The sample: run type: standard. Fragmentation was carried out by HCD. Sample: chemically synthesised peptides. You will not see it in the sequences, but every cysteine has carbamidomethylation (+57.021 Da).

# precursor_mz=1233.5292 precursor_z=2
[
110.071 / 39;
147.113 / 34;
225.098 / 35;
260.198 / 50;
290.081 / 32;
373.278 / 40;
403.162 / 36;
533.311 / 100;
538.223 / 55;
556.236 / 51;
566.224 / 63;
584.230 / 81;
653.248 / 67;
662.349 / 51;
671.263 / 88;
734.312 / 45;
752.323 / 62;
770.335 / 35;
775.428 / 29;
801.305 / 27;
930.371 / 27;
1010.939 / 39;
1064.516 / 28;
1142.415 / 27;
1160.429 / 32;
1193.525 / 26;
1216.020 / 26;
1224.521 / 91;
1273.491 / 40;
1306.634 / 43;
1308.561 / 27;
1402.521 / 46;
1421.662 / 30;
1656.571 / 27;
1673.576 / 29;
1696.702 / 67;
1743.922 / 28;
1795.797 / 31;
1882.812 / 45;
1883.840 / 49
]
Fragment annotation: 147.11: y1; 260.20: y2; 373.28: y3; 533.31: y4; 662.35: y5; 775.43: y6; 1064.52: y8; 1306.63: y10; 1421.66: y11; 1696.70: y13; 1795.80: y14; 1882.81: y15; 584.23: b5; 671.26: b6; 770.34: b7; 930.37: b8; 1160.43: b10; 1273.49: b11; 1402.52: b12; 566.22: b5-H2O; 653.25: b6-H2O; 752.32: b7-H2O; 1142.42: b10-H2O; 1673.58: b14-H2O; 556.24: a5; 1224.52: parent-H2O(2+); 225.10: int. SH; 290.08: int. EC; 403.16: int. IEC; 110.07: immonium H
Matches:
1. ETESHSVCDDIECELECLLK: 99%
PTMs: only the fixed ones
Formula: C99H160N26O41S3
Calculated mass: 2465.0396 Da
Bond coverage: 14 of 19